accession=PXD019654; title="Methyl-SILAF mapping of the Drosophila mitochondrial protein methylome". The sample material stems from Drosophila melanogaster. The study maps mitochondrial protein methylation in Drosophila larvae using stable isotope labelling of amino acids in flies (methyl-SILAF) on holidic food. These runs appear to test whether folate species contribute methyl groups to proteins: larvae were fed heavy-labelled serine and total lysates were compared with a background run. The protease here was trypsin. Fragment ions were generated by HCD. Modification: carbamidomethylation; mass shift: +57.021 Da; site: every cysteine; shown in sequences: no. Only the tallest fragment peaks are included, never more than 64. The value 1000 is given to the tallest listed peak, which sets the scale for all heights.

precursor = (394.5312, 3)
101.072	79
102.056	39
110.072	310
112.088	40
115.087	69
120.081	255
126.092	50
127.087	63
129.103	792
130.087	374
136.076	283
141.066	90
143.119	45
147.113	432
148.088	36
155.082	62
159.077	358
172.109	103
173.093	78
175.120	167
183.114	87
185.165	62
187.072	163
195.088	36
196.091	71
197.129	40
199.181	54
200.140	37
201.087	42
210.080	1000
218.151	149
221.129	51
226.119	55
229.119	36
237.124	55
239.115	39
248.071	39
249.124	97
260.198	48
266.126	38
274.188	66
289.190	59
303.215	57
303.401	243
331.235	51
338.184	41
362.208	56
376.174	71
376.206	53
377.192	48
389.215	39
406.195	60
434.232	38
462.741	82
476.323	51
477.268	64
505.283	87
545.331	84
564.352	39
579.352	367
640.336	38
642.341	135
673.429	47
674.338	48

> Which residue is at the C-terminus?
K, lysine.

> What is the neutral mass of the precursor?
The neutral mass is 1180.572 Da, from (m/z − 1.00728) × 3.

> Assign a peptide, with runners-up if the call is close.
DAAGPQHMNLK (prob. 0.99)

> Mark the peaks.
129.103: y1-H2O | 147.113: y1 | 130.087: y1-NH3 | 159.077: a2 | 110.072: imm. H | 187.072: b2 | 642.341: y5 | 505.283: y4 | 462.741: y8 2+ | 101.072: imm. Q | 226.119: int. AGP | 377.192: y6-NH3 2+ | 260.198: y2 | 434.232: y7 2+

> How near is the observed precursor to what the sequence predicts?
With a calculated m/z of 394.5292, the error comes to +5.0 ppm.

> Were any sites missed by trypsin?
No.

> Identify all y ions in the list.
y1, y2, y4, y5, y7 and y8.

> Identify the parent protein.
Heat shock 70 kDa protein cognate 5 (Hsc70-5, P29845), residues 335 to 345.